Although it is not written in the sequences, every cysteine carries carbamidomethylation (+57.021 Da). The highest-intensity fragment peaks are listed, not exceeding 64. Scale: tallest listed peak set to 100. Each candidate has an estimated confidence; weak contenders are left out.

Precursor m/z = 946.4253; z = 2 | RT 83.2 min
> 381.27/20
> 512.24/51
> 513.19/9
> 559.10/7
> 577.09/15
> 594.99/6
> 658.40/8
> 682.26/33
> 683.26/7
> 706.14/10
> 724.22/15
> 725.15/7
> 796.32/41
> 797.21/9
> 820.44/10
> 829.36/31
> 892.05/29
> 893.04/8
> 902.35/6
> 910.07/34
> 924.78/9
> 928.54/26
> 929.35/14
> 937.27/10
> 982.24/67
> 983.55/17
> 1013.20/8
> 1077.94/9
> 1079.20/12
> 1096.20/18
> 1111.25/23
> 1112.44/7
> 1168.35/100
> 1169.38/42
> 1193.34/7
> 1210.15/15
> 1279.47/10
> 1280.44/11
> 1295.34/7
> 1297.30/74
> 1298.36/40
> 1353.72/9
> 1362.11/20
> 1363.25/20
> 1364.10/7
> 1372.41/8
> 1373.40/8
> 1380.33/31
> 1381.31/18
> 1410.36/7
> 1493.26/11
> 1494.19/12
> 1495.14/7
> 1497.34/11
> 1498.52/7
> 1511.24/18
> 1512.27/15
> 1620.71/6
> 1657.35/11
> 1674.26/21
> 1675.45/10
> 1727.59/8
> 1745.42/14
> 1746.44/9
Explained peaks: y4 (512.24) | y4 isotope (513.19) | b5-H2O (577.09) | b5 (594.99) | y6 (682.26) | y6 isotope (683.26) | b6-H2O (706.14) | b6 (724.22) | b6 isotope (725.15) | y7 (796.32) | y7 isotope (797.21) | y14++ (829.36) | b8-H2O (892.05) | b8-H2O isotope (893.04) | b8 (910.07) | precursor-H2O++ (937.27) | y8 (982.24) | b9 (1096.20) | y9 (1111.25) | y9 isotope (1112.44) | y10 (1168.35) | y10 isotope (1169.38) | b10-NH3 (1193.34) | b10 (1210.15) | y11 (1297.30) | y11 isotope (1298.36) | b12 (1380.33) | b12 isotope (1381.31) | y12 (1410.36) | b13-H2O (1493.26) | y13 (1497.34) | y13 isotope (1498.52) | b13 (1511.24) | b13 isotope (1512.27) | y14 or b14-NH3 (1657.35) | b14 (1674.26) | b14 isotope (1675.45) | b15-H2O (1727.59) | b15 (1745.42) | b15 isotope (1746.44)
Putative IDs:
- SFCSIEGEWNGIMYAK, 99%
Modifications: only the fixed ones; Formula: C84H122N20O26S2; Monoisotopic mass: 1890.8281 Da; Error: +4.2 ppm; Intensity explained: 77%; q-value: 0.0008; Species: Mus musculus; Residues whose order the peaks leave open: S1-F2, G11-I12

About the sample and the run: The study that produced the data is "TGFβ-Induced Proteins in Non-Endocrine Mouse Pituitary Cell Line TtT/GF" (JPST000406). Source organism: Mus musculus. The sample: strain: TtT/GF; material: cultured cells; silac mix: vehicle (light) and SB431542 TGFβ receptor I inhibitor (heavy); fraction: fraction 4. Proteins were cut into peptides with trypsin. Source instrument: LTQ Orbitrap. Expect fragment mass errors of up to 0.5 m/z.